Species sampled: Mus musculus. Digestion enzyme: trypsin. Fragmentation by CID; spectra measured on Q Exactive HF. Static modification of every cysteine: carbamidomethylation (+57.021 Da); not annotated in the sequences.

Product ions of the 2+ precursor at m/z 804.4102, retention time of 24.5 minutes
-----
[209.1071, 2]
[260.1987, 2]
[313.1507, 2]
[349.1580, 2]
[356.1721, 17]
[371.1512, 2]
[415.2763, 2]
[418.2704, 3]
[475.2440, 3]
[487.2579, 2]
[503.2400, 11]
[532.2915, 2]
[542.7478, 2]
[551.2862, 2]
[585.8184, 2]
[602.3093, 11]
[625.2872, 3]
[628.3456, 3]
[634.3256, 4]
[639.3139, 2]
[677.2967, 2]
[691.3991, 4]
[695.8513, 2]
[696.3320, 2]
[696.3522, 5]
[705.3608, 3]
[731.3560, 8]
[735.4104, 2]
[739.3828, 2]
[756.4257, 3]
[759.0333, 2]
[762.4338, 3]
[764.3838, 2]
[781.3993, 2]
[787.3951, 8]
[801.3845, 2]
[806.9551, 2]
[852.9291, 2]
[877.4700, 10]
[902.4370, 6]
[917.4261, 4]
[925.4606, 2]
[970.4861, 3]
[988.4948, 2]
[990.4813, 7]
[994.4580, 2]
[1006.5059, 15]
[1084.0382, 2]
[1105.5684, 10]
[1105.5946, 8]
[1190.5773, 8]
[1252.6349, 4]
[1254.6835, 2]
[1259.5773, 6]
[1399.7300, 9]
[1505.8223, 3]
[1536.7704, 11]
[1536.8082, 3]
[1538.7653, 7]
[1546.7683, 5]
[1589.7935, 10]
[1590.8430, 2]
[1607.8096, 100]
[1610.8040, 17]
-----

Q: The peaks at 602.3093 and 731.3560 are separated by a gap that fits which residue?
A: Taking the difference yields 129.0467, in agreement with glutamate (E), residue mass 129.0426.

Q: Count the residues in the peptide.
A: Residue count: 15.

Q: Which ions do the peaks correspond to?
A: b2 209.11, y2 260.20, b3 356.17, y4 418.27, a4 475.24, b4 503.24, b5 602.31, y7 691.40, b6 731.36, y8 762.43, y9 877.47, b8 917.43, y10-H2O 988.49, y10 1006.51, y11 1105.57, y12 1252.63, b12-H2O 1259.58, y13 1399.73, y14 1536.77, p 1607.81

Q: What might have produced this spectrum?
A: AHFFVEDATTASALK
Assignment confidence: 99%

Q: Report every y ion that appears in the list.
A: y2, y4, y7, y8, y9, y10, y11, y12, y13 and y14.

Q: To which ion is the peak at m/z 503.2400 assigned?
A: The peak at m/z 503.2400 belongs to b4, i.e. the first 4 residues (AHFF), charge 1+.

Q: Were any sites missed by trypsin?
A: None.

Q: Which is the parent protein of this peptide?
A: Nuclear RNA export factor 1 (Nxf1, Q99JX7), residues 158 to 172.